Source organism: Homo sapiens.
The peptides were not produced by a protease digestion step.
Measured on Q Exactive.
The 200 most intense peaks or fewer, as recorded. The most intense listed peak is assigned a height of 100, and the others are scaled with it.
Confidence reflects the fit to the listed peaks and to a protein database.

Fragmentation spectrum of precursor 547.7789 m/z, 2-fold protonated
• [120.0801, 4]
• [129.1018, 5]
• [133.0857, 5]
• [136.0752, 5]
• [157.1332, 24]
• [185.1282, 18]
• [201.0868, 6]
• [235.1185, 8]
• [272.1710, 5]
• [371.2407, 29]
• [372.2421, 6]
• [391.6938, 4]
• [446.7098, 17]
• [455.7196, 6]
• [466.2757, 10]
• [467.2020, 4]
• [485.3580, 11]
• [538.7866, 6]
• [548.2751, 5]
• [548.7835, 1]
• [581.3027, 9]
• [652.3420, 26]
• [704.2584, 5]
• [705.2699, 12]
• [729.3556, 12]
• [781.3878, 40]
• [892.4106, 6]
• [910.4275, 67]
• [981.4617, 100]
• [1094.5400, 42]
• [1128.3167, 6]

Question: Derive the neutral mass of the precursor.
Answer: That works out to 1093.543 Da: (m/z − 1.00728) × 2.

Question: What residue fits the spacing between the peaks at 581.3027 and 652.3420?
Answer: Difference 71.0393, in line with alanine (A) (residue mass 71.0371).

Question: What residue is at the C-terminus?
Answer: Tyrosine [Y].

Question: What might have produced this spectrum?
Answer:
#1 IAEEADRKY 0.98

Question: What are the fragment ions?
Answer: 466.2757 = y3+, 581.3027 = y4+, 652.3420 = y5+, 781.3878 = y6+, 910.4275 = y7+, 455.7196 = y7++, 981.4617 = y8+, 185.1282 = b2+, 892.4106 = y7-H2O+, 446.7098 = y7-H2O++, 157.1332 = a2+, 1094.5400 = precursor+, 201.0868 = internal AE, 136.0752 = Y immonium